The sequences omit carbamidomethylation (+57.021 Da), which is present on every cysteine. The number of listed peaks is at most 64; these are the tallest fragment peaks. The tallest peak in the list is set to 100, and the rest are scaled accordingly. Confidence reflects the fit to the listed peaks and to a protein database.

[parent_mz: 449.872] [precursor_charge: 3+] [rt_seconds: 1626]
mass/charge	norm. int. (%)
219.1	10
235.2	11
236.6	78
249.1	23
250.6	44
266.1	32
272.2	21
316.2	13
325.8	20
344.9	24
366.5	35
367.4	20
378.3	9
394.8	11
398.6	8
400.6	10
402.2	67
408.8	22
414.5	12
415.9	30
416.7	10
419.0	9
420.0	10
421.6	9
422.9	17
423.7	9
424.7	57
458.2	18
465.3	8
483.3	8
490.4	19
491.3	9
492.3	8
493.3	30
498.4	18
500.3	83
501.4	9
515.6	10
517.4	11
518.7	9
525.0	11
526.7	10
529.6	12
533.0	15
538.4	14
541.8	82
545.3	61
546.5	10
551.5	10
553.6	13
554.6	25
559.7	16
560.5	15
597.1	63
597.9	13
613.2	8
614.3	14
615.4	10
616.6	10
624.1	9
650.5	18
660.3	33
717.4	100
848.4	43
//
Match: HQPHMGDSWPR (99%)
Mods: none | Monoisotopic mass: 1346.5938 Da | Bonds covered: 8 of 10 | From protein: Germ cell-specific gene 1-like protein (Gsg1l, D3ZK93) | Residues: 292-302 | Taxon: Rattus norvegicus | Order not shown by the fragments: H1-Q2, P10-R11
Fragment assignments: y6 (717.4); b4 (500.3); y9^2+ (541.8); b7^2+ (402.2); y4 (545.3); y7^2+ (424.7); b4^2+ (250.6); y7 (848.4); y5 (660.3); b2 (266.1); y8^2+ (493.3); b6^2+ (344.9); b2-NH3 (249.1); y2 (272.2); y3 (458.2); b5^2+ (316.2); b4 13C (501.4)

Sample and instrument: Source organism: Rattus norvegicus. The study characterises AMPA receptor complexes containing the auxiliary subunit GSG1L in rat brain. GSG1L-containing complexes were affinity purified from solubilized brain membranes of wild-type rats with three anti-GSG1L antibodies, with GSG1L knockout brain as negative control, and co-purified proteins were quantified by LC-MS/MS. Affinity purification from solubilized rat brain membranes; SDS-PAGE, silver stain, lanes cut in two, in-gel trypsin digestion; nano-LC C18 reversed phase, Orbitrap Elite, positive ESI, CID top-10 data-dependent acquisition. The sample: material: brain membranes; extract: affinity purified protein complexes, in-gel tryptic digest. Enzyme used for proteolysis: trypsin. Measured on LTQ Orbitrap Elite. Fragment tolerance: 0.5 m/z.